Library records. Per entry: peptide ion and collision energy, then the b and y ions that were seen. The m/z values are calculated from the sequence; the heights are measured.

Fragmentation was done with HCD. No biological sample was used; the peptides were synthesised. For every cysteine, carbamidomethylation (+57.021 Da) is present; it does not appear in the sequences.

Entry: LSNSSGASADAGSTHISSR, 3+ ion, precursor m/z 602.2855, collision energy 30
175.119 7 "y1+", 201.123 34 "b2+"
262.151 6 "y2+", 300.167 5 "y5++"
315.166 11 "b3+", 349.183 35 "y3+"
394.206 3 "y7++", 402.198 10 "b4+"
422.717 9 "y8++", 458.236 33 "y9++"
462.267 17 "y4+", 515.749 23 "y10++"
551.268 29 "y11++", 594.784 71 "y12++"
599.326 16 "y5+", 630.302 35 "y13++"
658.813 87 "y14++", 700.374 14 "y6+"
702.329 100 "y15++", 745.845 58 "y16++"
787.406 14 "y7+", 802.867 42 "y17++"
844.427 42 "y8+", 846.383 42 "y18++"
915.464 31 "y9+", 1030.491 34 "y10+"
1101.528 14 "y11+", 1188.560 16 "y12+"
1316.619 5 "y14+"

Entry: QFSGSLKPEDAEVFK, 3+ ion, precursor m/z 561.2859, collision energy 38
147.113 51 "y1+", 197.128 1 "y3++"
276.134 6 "b2+", 294.181 67 "y2+"
363.166 2 "b3+", 393.250 25 "y3+"
467.729 27 "y8++", 522.292 12 "y4+"
531.777 14 "y9++", 593.329 25 "y5+"
631.835 3 "y11++", 660.346 5 "y12++"
703.862 8 "y13++", 708.356 25 "y6+"
777.396 1 "y14++", 837.399 18 "y7+"
934.452 100 "y8+", 1062.547 8 "y9+"

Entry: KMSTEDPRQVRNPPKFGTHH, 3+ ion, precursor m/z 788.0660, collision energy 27
156.077 38 "y1+", 260.143 2 "b2+"
293.136 3 "y2+", 577.265 2 "b5+"
692.292 52 "b6+", 721.862 5 "b12++"
835.953 100 "y14++", 893.466 2 "y15++"
920.474 3 "y8+", 1035.531 2 "b18++"
1052.028 6 "y18++", 1104.061 27 "b19++"
1117.548 6 "y19++"

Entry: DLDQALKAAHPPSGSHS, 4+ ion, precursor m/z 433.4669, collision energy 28
106.050 9 "y1+", 229.118 11 "b2+"
243.109 2 "y2+", 286.127 3 "y6++"
334.654 74 "y7++", 359.181 2 "y11+++"
396.876 1 "y12+++", 420.555 7 "y13+++"
438.702 2 "y9++", 463.241 12 "y14+++"
474.220 12 "y10++", 501.583 100 "y15+++"
538.268 12 "y11++", 539.278 9 "y16+++"
542.606 3 "b16+++", 571.247 14 "y6+"
594.810 7 "y12++", 630.328 17 "y13++"
668.300 19 "y7+", 947.433 1 "y10+"